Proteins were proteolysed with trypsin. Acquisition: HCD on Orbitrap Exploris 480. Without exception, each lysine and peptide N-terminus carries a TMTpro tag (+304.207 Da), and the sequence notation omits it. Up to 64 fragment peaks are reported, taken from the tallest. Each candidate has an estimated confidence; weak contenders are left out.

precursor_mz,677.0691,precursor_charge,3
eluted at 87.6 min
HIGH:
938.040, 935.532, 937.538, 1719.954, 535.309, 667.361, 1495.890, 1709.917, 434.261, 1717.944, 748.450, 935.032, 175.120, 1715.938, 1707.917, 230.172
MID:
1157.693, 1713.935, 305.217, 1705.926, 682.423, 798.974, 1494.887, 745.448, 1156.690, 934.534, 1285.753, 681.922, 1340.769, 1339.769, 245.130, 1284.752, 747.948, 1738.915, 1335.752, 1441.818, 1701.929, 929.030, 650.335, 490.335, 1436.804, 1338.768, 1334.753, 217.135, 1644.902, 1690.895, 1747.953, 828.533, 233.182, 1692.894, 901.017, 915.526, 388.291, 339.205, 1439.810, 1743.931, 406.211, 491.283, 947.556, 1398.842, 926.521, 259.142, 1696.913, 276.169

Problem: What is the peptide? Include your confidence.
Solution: ETPLQGKPFFTR
Match probability: 0.99
Alternative assignments: none in contention

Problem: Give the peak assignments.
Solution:
175.120	y_1
276.169	y_2
667.361	y_5
1156.690	y_7
1284.752	y_8
1494.887	y_10
747.948	y_10^2+
434.261	b_1
535.309	b_2
745.448	b_4
681.922	b_7^2+
259.142	y_2-NH3
406.211	y_3-NH3
650.335	y_5-NH3
339.205	int PLQ
828.533	int PLQGK
305.217	intact tag
682.423	b_7^2+ isotope
1285.753	y_8 isotope

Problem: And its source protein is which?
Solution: Membrane-associated guanylate kinase, WW and PDZ domain-containing protein 1 (Magi1, Q6RHR9), residues 442 to 453.

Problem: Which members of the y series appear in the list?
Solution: y1, y2, y5, y7, y8 and y10.

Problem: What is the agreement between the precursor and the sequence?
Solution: m/z calculated: 677.0624. Resulting error: +9.9 ppm.

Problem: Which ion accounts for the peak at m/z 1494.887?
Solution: m/z 1494.887, ion y_10, the last 10 residues (PLQGKPFFTR), charge 1+.